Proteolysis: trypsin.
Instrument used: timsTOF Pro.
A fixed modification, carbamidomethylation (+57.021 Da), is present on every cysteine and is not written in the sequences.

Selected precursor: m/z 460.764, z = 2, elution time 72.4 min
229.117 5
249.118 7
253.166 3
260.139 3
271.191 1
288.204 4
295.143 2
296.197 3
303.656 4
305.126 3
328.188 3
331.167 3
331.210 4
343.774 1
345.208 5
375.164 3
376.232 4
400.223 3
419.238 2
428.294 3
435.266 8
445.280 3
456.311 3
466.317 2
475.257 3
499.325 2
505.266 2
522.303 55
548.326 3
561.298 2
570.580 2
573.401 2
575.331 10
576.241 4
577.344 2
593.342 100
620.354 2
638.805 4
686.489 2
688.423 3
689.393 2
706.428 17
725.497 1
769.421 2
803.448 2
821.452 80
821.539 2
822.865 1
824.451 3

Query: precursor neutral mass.
919.513 Da, obtained as 2 × (m/z − 1.00728).

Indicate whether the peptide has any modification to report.
The answer is no.

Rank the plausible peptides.
VDIASFLR [99%]

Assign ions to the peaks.
288.204  y2 +LR
435.266  y3 +F
522.303  y4 +S
593.342  y5 +A
706.428  y6 +I
821.452  y7 +D
328.188  b3 +VDI
575.331  y5-H2O
688.423  y6-H2O
689.393  y6-NH3
345.208  y6-NH3++
803.448  y7-H2O
229.117  int. DI

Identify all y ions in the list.
y2, y3, y4, y5, y6 and y7.

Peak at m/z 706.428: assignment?
For m/z 706.428, the assignment is y6: the last 6 residues (IASFLR), charge 1+.

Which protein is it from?
Uncharacterized protein (BKM63_07670, A0A1J7BVU3), residues 643 to 650; the same sequence is also encoded elsewhere (other genes: 1).

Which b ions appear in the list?
b3.